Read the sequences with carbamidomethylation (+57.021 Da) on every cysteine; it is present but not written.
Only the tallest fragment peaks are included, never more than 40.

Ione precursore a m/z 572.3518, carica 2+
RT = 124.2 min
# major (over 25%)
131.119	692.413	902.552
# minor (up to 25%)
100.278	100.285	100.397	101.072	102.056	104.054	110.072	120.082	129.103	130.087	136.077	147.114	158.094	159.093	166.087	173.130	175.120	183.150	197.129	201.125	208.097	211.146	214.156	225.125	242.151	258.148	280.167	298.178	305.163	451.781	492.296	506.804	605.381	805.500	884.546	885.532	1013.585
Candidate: IQPLSLGLFR, probability 99%
Modified residues: none
Calculated mass: 1142.6812 Da
Precursor mass error: +6.9 ppm
Intensity explained: 77%
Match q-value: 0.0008
From protein: Glutathione synthetase (GSH2, Q5A359)
Protein positions: 112-121
Taxon: Candida albicans
Interpreted peaks: 101.072 = immonium Q, 120.082 = immonium F, 158.094 = y1-17, 173.130 = internal LS-28, 175.120 = y1, 183.150 = internal PL-28, 201.125 = internal LS, 211.146 = internal PL, 214.156 = a2, 225.125 = b2-17, 242.151 = b2, 258.148 = internal SLG, 280.167 = internal PLS-18, 298.178 = internal PLS, 305.163 = y2-17, 451.781 = y8^2+, 492.296 = y4, 506.804 = y9-18^2+, 605.381 = y5, 692.413 = y6, 805.500 = y7, 884.546 = y8-18, 885.532 = y8-17, 902.552 = y8, 1013.585 = y9-17

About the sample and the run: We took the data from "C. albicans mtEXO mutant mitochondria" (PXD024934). The sample analysed here came from Candida albicans. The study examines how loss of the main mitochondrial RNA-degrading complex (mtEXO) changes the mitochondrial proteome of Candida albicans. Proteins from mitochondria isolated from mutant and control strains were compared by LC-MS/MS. Conditions of this sample: material: isolated mitochondria; extract: FASP trypsin digest. Digestion: trypsin. For these measurements the instrument was LTQ Orbitrap Elite and fragmentation was done by HCD.